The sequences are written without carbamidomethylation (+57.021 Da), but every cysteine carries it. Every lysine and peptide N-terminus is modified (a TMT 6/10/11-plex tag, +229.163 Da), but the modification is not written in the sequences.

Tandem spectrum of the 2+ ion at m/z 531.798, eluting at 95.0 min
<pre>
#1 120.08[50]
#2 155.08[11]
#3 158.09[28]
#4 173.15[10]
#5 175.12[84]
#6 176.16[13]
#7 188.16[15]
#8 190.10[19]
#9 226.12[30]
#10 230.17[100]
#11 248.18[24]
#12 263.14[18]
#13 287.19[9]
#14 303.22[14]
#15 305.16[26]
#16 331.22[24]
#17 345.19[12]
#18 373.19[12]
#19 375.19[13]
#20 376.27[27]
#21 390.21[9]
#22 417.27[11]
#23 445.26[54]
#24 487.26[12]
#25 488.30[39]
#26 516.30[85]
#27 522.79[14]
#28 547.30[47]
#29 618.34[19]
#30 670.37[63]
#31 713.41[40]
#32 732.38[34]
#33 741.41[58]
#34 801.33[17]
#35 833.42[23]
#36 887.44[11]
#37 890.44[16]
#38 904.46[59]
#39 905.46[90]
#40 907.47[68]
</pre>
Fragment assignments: y(1) +R (175.12); y(5) (547.30); y(6) +A (618.34); y(7) +N (732.38); b(1) +T (331.22); b(2) +N (445.26); b(3) +A (516.30); b(5) +PG (670.37); b(6) +A (741.41); y(1)-NH3 (158.09); y(2)-NH3 (305.16); a(1) (303.22); a(2) (417.27); a(3) (488.30); a(6) (713.41); p-H2O^2 (522.79); internal-PG (155.08); internal-APG (226.12); internal-PGAF (373.19); imm(F) (120.08); whole tag (230.17)
Best hit: TNAPGAFR
Assignment confidence: 99%
Molecular formula: C44[13C]4H76N13[15N]O13; Theoretical neutral mass: 1061.5821 Da; Explained intensity: 64%; Bond coverage: 6 of 7; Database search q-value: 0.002; Organism: Homo sapiens; Observed mass: 1061.581 Da; Residues whose order the peaks leave open: P4-G5

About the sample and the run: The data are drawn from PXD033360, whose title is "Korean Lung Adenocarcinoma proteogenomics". This one is from Homo sapiens. Sample details: material: lung tissue; clinical group: never-smoker lung adenocarcinoma without EGFR or ALK alteration; extract: tryptic peptides, high-pH reversed-phase fraction, global proteome; fraction: 13. Digestion was done with trypsin. Measured on Q Exactive (HCD).